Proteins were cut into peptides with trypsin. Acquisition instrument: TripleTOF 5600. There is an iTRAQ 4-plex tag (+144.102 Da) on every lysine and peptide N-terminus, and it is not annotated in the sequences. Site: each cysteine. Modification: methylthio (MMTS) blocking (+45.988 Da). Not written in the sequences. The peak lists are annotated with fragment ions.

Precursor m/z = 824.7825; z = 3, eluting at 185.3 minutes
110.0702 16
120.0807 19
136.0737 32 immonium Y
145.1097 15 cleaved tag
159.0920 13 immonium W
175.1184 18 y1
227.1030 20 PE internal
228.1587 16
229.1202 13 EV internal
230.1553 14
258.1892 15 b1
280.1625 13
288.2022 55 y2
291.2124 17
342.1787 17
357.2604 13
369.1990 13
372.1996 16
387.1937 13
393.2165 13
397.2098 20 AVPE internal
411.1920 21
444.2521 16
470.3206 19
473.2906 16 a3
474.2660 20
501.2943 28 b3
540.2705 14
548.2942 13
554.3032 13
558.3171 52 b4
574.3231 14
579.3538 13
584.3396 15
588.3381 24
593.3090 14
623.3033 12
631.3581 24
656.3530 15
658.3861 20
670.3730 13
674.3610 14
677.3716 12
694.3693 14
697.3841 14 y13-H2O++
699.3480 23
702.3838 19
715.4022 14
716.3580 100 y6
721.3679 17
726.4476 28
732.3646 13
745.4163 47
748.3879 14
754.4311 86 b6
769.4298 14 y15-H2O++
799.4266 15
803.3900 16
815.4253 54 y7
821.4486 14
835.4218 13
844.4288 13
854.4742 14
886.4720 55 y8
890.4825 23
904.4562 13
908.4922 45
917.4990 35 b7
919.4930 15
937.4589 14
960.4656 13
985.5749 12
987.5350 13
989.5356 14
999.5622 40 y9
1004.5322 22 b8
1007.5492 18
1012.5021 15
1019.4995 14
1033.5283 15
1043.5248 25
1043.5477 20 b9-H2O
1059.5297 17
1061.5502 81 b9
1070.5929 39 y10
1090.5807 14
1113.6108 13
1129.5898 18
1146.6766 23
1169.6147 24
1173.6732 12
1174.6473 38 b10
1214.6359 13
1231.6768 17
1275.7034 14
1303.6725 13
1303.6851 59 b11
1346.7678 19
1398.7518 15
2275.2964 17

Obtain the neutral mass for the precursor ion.
First m/z − 1.00728, then × 3: 2471.326 Da.

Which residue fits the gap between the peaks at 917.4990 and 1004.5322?
Observed difference: 87.0332. Matching residue: serine (S). Residue mass: 87.0320.

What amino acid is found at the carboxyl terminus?
R = arginine.

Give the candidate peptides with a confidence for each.
1. LGWGPVYSGLEVALAVPESDLR (0.99)